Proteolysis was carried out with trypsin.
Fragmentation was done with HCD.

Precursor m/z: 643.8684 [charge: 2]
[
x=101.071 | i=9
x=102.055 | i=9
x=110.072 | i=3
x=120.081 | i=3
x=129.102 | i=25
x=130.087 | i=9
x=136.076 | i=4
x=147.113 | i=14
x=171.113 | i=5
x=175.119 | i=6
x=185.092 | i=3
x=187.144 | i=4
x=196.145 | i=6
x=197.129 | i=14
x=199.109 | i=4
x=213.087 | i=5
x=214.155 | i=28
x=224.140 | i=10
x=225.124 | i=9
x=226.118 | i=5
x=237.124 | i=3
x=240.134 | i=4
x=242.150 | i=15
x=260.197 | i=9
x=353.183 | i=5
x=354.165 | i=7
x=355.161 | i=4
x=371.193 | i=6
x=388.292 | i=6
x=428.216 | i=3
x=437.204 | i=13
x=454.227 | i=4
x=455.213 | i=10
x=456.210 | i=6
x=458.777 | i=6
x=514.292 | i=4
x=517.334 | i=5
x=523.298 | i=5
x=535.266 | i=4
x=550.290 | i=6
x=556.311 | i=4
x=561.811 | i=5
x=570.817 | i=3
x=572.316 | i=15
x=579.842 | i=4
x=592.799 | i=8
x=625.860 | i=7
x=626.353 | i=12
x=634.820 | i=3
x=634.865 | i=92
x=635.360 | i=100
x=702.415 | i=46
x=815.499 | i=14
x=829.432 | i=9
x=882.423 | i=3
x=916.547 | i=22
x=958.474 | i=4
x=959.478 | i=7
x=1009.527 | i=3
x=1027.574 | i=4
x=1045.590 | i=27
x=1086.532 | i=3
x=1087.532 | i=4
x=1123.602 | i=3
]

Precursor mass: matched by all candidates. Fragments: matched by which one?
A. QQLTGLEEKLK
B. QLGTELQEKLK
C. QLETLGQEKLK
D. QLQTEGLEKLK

Choice C (QLETLGQEKLK).

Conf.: 99%
Ion assignments:
  635.360 parent-17^2+
  634.865 parent-18^2+
  702.415 y6
  214.155 a2
  1045.590 y9
  129.102 y1-18
  916.547 y8
  242.150 b2
  147.113 y1
  815.499 y7
  455.213 b4-17
  224.140 b2-18
  102.055 immonium E
  260.197 y2
  101.071 a1
  130.087 y1-17
  225.124 b2-17
  354.165 b3-17
  388.292 y3
  458.777 y8^2+
  371.193 b3
  523.298 y9^2+
  171.113 int. LG
  353.183 b3-18
  517.334 y4
  561.811 b10-18^2+
  1027.574 y9-18
  514.292 y9-18^2+
  579.842 y10^2+
  454.227 b4-18
  882.423 b8-17
  570.817 b10^2+
  428.216 int. LGQE
  1123.602 b10-17
  1009.527 b9-18